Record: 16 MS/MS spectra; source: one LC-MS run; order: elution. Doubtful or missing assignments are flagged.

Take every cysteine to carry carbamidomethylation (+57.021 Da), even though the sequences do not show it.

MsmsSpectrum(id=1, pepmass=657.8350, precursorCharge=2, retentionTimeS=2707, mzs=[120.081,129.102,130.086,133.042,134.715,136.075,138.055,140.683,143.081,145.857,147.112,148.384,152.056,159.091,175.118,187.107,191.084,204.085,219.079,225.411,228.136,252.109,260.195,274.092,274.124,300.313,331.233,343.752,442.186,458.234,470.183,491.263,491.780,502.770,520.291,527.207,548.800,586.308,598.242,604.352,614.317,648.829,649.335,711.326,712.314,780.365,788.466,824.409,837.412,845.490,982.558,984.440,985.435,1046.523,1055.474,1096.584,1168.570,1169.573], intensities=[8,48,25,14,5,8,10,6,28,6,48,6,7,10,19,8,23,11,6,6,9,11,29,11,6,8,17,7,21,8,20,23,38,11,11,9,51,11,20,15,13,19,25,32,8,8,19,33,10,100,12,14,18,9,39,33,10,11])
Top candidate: no confident match

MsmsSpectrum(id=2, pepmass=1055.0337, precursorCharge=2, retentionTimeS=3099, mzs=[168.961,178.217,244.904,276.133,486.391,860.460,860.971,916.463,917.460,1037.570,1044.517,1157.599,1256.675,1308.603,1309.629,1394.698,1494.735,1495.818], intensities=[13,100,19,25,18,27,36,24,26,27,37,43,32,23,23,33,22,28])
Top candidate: unassigned

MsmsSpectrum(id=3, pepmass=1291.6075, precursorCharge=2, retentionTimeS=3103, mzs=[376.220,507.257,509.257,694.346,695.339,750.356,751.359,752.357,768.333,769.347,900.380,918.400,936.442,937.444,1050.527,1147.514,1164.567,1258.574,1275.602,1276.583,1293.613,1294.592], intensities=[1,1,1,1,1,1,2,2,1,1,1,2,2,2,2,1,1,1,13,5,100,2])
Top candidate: unidentified

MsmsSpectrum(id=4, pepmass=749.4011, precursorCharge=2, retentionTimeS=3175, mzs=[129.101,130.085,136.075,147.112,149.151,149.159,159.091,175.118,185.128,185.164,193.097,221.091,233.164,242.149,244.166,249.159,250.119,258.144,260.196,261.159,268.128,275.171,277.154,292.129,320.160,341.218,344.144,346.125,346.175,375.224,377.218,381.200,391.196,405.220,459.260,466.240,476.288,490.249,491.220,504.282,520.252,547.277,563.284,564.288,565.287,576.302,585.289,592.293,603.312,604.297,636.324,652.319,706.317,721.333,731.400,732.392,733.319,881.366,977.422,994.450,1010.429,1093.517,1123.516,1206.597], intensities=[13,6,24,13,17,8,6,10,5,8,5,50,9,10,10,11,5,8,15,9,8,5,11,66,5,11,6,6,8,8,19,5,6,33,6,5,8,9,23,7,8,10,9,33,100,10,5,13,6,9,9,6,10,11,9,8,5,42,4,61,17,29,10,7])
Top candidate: no peptide assigned

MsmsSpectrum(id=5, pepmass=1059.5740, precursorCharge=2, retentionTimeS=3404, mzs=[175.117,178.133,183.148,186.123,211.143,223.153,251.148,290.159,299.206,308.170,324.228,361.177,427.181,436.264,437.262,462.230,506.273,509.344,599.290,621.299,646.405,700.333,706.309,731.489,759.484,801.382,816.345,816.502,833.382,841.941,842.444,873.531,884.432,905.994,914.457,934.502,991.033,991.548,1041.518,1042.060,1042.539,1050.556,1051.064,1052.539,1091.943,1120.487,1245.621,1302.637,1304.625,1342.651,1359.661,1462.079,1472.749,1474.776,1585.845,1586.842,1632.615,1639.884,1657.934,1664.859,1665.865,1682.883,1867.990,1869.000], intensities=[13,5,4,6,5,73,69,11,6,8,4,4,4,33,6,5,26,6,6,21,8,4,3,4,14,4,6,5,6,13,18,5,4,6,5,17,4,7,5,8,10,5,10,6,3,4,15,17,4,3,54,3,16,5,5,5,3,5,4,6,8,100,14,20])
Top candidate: HIGKPLLGGPFSLTTHTGER [near certain]
Mass error: -2.2 ppm | Intensity explained: 81% | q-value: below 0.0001
Fragment matches: 175.117 y1, 183.148 int PL-CO, 186.123 int GK, 211.143 int PL, 223.153 a2, 251.148 b2, 290.159 b3-H2O, 299.206 int IGK, 308.170 b3, 324.228 int PLL, 361.177 y3, 436.264 b4, 462.230 y4, 599.290 y5, 646.405 b6, 700.333 y6, 731.489 a7, 759.484 b7, 801.382 y7, 816.502 b8, 841.941 y16(2+), 842.444 y16(2+) M+1, 873.531 b9, 905.994 y17(2+), 914.457 y8, 934.502 y18(2+), 991.033 y19(2+), 1050.556 precursor-H2O(2+), 1051.064 precursor-NH3(2+), 1245.621 y11, 1302.637 y12, 1342.651 y13-NH3, 1359.661 y13, 1472.749 y14, 1585.845 y15, 1586.842 y15 M+1, 1639.884 b16-NH3, 1664.859 y16-H2O, 1665.865 y16-NH3, 1682.883 y16, 1867.990 y18, 1869.000 y18 M+1

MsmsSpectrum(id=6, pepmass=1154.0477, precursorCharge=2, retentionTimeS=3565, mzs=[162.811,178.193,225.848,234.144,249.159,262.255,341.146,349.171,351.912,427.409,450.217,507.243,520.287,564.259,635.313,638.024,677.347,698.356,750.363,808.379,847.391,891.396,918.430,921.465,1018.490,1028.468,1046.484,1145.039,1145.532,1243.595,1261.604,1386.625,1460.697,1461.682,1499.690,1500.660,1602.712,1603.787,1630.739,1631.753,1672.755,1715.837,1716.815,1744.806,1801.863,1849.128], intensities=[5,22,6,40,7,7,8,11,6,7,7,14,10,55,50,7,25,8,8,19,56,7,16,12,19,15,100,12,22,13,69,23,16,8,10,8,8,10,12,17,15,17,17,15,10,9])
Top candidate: no peptide assigned

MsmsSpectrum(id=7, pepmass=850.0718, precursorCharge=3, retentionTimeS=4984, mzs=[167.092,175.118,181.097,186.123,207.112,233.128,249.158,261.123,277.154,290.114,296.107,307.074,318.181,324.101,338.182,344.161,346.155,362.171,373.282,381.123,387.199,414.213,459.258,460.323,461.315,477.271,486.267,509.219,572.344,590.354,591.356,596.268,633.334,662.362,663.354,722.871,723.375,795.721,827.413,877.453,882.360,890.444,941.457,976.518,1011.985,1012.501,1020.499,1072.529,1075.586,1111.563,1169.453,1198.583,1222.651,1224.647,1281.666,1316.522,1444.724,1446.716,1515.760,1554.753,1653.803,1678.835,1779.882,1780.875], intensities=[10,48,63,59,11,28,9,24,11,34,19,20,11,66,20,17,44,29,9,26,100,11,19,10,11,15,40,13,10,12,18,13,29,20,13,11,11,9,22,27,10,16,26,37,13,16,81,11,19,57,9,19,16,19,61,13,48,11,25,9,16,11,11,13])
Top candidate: unknown

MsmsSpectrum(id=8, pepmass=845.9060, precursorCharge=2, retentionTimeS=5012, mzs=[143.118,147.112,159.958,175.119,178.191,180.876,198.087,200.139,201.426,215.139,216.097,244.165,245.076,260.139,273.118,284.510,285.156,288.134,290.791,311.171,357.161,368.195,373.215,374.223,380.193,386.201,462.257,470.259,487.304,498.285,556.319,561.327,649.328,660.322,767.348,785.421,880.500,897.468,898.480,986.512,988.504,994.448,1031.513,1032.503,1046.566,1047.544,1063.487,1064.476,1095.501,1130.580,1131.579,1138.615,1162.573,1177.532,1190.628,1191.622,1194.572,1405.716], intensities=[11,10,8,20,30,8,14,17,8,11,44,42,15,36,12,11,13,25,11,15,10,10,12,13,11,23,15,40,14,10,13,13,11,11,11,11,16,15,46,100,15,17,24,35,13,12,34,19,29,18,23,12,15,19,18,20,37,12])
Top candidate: unassigned

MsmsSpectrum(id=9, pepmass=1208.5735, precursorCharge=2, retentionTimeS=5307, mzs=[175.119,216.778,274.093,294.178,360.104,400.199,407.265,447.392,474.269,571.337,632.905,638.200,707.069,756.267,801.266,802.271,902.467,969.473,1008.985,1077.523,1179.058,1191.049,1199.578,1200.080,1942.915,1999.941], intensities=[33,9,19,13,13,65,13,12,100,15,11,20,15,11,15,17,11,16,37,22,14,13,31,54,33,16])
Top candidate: YVHPLTEEAIEEMERDGLER [very likely]
Mass error: -2.1 ppm | Intensity explained: 65% | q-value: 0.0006
Fragment matches: 175.119 y1, 400.199 b3, 474.269 y4, 969.473 b8, 1008.985 y17(2+), 1077.523 y18(2+), 1199.578 precursor-H2O(2+), 1200.080 precursor-NH3(2+), 1942.915 b16, 1999.941 b17

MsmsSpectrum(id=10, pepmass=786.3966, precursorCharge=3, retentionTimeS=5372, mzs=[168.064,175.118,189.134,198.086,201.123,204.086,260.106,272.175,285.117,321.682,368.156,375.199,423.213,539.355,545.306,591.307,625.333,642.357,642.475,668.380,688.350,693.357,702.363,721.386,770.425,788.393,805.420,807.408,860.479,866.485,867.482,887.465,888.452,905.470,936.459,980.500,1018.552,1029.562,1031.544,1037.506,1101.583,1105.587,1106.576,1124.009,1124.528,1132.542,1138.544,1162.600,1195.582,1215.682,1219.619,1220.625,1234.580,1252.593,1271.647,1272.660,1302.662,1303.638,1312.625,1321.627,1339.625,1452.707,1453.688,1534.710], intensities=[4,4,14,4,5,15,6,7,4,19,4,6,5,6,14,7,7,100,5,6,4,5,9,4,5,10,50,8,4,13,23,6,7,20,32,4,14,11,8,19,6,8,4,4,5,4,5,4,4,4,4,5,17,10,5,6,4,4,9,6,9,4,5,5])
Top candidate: not identified

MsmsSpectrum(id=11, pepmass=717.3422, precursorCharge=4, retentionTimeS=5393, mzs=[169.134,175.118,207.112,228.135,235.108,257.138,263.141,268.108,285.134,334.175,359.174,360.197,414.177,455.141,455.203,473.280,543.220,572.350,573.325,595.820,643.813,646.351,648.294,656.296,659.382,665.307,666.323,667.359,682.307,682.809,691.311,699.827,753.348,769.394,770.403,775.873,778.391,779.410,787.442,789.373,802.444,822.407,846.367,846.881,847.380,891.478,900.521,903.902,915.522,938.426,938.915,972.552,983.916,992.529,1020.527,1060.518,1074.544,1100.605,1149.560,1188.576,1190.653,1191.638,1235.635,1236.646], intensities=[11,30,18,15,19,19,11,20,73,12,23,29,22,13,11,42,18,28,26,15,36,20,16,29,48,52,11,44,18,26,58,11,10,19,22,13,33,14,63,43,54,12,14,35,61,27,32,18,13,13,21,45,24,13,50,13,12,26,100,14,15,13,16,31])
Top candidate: RYDRPQDSEFSPVDNCLQSVLGQR [very likely]
Mass error: -2.3 ppm | Intensity explained: 34% | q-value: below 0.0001
Fragment matches: 175.118 y1, 360.197 y3, 473.280 y4, 572.350 y5, 659.382 y6, 682.307 b11-H2O(2+), 682.809 b11-H2O(2+) M+1, 691.311 b11(2+), 770.403 y7-NH3, 787.442 y7, 789.373 b13(2+), 846.881 b14(2+), 847.380 b14(2+) M+1, 900.521 y8, 903.902 b15(2+), 983.916 b16(2+)

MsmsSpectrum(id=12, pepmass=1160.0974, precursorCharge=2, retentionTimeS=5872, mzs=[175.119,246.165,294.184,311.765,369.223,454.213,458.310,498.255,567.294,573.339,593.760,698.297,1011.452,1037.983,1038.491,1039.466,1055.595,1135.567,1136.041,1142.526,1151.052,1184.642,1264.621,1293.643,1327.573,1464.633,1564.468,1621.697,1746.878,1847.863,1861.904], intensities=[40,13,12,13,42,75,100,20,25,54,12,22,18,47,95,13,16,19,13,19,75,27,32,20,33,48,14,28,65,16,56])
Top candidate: VLVSLSAGGRDEGNYLDDALVR [toss-up]
Fragment matches: 175.119 y1, 458.310 y4, 573.339 y5, 1055.595 b11, 1135.567 y10, 1184.642 b12, 1264.621 y11, 1746.878 b17, 1861.904 b18

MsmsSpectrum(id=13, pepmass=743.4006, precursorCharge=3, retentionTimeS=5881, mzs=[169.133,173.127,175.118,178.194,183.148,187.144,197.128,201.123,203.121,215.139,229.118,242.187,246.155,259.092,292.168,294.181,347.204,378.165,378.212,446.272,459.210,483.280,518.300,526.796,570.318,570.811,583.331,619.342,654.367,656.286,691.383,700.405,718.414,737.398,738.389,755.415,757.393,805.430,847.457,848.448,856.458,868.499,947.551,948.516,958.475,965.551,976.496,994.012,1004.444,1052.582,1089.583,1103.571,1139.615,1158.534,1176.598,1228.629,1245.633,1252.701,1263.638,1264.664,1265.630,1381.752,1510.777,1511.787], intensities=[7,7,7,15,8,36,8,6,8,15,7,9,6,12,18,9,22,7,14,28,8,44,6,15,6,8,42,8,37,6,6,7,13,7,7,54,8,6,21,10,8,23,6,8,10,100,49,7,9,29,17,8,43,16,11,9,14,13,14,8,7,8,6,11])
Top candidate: VFLGLGMCISYAALLTKTNR [toss-up]
Fragment matches: 175.118 y1, 518.300 y4, 619.342 y5, 737.398 precursor-H2O(3+), 1510.777 y13, 1511.787 y13 M+1

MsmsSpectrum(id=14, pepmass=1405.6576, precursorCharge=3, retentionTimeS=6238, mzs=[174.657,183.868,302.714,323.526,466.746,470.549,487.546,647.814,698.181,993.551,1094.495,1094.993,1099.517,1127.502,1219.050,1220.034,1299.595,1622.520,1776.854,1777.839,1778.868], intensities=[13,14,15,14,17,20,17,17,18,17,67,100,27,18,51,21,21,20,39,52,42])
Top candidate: no peptide assigned

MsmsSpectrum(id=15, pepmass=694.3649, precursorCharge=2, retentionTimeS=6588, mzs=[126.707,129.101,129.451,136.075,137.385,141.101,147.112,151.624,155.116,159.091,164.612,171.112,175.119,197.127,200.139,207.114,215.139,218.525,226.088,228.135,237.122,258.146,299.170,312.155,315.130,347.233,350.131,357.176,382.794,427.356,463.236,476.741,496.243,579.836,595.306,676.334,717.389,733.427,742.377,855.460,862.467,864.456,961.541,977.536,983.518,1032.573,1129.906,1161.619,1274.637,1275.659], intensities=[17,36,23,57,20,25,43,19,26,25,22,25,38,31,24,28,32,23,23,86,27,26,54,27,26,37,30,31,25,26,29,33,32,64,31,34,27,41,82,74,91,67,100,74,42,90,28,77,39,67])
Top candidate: IGSFQLFVEGYK [near certain]
Mass error: -2.2 ppm | Intensity explained: 25% | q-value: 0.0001
Fragment matches: 129.101 y1-H2O, 136.075 Y immonium, 147.112 y1, 171.112 b2, 258.146 b3, 350.131 int EGY, 496.243 y4, 595.306 y5, 742.377 y6, 855.460 y7, 983.518 y8, 1274.637 y11
Likely also present: INEAVECLLSLK (2+), giving 228.135 b2, 357.176 b3, 733.427 y6, 862.467 y7, 961.541 y8, 1032.573 y9, 1161.619 y10, 1275.659 y11

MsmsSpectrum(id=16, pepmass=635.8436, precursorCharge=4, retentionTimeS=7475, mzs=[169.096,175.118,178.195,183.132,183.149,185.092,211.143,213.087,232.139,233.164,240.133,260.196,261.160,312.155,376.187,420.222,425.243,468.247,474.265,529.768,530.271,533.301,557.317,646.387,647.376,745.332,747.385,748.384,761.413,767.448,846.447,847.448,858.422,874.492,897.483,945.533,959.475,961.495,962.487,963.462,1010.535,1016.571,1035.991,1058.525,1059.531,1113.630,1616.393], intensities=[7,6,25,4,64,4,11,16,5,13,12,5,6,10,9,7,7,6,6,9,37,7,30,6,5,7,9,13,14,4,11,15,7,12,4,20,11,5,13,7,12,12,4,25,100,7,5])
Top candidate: unidentified

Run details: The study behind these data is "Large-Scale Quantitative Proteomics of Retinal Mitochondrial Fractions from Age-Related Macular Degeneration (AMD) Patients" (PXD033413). The sample was sourced from Homo sapiens. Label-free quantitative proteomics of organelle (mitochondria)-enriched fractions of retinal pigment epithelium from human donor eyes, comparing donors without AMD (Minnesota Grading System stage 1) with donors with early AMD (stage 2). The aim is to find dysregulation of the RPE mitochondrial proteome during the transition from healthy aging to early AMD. Sample details: material: retinal pigment epithelium, organelle-enriched fraction; clinical group: early AMD (Minnesota Grading System stage 2). Protease: trypsin. Run on Orbitrap Fusion Lumos.